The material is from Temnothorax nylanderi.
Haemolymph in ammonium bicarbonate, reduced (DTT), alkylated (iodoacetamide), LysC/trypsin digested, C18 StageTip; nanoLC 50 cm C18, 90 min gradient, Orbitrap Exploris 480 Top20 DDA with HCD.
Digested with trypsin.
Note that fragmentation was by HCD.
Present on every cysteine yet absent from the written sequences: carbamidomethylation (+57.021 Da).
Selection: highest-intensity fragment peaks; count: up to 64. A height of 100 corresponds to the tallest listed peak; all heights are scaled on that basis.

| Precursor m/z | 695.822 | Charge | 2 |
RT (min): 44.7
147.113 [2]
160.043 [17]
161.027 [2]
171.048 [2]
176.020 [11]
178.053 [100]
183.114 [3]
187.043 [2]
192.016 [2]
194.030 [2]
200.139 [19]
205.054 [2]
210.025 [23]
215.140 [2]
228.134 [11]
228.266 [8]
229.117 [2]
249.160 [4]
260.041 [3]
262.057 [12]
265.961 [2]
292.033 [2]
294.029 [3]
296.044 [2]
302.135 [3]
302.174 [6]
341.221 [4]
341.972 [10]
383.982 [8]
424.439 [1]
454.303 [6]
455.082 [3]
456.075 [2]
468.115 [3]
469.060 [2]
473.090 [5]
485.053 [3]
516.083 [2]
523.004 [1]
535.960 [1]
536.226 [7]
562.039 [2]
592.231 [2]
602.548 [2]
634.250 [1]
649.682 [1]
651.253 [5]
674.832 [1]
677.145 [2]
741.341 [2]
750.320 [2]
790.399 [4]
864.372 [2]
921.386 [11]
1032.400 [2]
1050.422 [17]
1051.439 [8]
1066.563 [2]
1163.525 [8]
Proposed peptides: {"NLIEGNVDSCNR": "99%"}
Formula: C54H91N19O22S
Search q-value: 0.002
Observed mass: 1389.629 Da
Specificity: one end was not made by the enzyme
Fragment ions: 200.139 [a2+] | 228.134 [b2+] | 302.135 [int. VDS] | 341.221 [b3+] | 536.226 [y4+] | 651.253 [y5+] | 750.320 [y6+] | 864.372 [y7+] | 921.386 [y8+] | 1050.422 [y9+]